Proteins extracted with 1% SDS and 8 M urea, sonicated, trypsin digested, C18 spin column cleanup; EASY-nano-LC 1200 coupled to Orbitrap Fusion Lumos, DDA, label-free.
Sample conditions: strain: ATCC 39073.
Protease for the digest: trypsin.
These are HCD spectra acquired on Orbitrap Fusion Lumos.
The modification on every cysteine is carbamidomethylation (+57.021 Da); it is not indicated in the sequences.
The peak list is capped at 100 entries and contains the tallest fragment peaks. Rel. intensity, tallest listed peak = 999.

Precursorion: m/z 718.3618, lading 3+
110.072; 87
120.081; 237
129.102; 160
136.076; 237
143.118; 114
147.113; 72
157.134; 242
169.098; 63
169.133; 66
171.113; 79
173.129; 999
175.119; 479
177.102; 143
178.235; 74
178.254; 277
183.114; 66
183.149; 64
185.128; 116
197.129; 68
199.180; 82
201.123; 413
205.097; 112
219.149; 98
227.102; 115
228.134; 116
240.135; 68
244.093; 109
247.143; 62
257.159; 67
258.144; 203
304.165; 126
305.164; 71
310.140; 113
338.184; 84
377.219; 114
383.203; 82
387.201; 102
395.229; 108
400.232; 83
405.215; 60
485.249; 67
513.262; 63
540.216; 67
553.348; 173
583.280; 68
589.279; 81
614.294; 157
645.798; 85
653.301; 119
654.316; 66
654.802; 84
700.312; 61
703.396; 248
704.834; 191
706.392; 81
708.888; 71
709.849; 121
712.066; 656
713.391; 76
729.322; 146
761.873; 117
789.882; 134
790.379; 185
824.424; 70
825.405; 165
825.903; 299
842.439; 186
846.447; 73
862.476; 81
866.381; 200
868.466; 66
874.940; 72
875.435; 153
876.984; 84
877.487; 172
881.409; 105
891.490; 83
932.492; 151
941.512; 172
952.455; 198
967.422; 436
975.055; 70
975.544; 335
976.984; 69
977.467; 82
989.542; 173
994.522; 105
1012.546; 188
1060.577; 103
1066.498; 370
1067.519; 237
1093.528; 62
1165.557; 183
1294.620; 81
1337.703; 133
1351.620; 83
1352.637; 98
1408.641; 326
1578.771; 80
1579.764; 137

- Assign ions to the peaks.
  y1 (175.119); y2 (338.184); y3 (485.249); y4 (614.294); y5 (729.322); y6 (866.381); y7 (967.422); y8 (1066.498); y9 (1165.557); y9++ (583.280); y10 (1294.620); y11 (1351.620); y12 (1408.641); y12++ (704.834); y14 (1578.771); y14++ (789.882); y15++ (825.405); y16++ (874.940); y18++ (976.984); b2 (201.123); b3 (258.144); b4 (405.215); b2-H2O (183.114); b3-H2O (240.135); b4-H2O (387.201); b17-H2O++ (825.903); a2 (173.129); a4 (377.219); internal VA-CO (143.118); internal VA (171.113); internal GF-CO (177.102); internal GF (205.097); internal FV-CO (219.149); internal VAG (228.134); internal GGE (244.093); internal FV (247.143); internal VGF (304.165); Imm-H (110.072); Imm-F (120.081); Imm-Y (136.076); y14++ M+1 (790.379); y14 M+1 (1579.764)

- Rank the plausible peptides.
  TVGFVAGLGGEVVTHDEFYR
Probability: 99%

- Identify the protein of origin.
  Oxalate oxidoreductase subunit alpha (Moth_1592, Q2RI41), residues 351 to 370 (not unique: other genes encoding it, 1).

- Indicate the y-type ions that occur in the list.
  y1, y2, y3, y4, y5, y6, y7, y8, y9, y10, y11, y12, y14, y15, y16 and y18.

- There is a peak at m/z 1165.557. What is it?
  m/z: 1165.557 | Ion: y9 | Description: the last 9 residues (VVTHDEFYR), charge 1+

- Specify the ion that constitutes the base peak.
  The peak at m/z 173.129 belongs to a2, i.e. the first 2 residues (TV), charge 1+, minus CO.